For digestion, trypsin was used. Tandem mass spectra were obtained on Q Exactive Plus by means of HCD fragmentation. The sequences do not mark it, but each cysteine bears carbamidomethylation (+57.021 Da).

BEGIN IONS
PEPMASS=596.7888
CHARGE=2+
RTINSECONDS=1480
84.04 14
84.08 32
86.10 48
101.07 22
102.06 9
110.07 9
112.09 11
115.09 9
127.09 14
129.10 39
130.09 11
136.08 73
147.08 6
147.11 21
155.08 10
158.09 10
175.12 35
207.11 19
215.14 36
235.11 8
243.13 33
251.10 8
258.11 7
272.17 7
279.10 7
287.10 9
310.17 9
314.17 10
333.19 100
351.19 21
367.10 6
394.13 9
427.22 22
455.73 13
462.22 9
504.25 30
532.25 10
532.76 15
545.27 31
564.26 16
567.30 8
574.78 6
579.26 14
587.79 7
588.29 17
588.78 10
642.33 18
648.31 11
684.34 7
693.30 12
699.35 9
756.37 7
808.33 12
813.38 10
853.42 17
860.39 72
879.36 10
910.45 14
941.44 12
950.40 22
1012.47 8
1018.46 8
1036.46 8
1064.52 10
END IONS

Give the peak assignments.
84.04: imm E-H2O; 101.07: imm Q; 102.06: imm E; 112.09: imm R-NH3; 136.08: imm Y; 158.09: y1-NH3; 175.12: y1; 207.11: a2; 235.11: b2; 333.19: y3; 351.19: y6++; 545.27: y5; 648.31: b5; 684.34: y6-NH3; 813.38: y7-NH3; 860.39: b7; 941.44: y8-NH3; 1018.46: b9

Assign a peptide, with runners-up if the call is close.
  YAQERPDTGR (prob. 99%)

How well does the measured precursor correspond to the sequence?
Computed m/z 596.7889, giving -0.2 ppm error.

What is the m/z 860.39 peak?
Ion b7 is the peak at m/z 860.39: the first 7 residues (YAQERPD), charge 1+.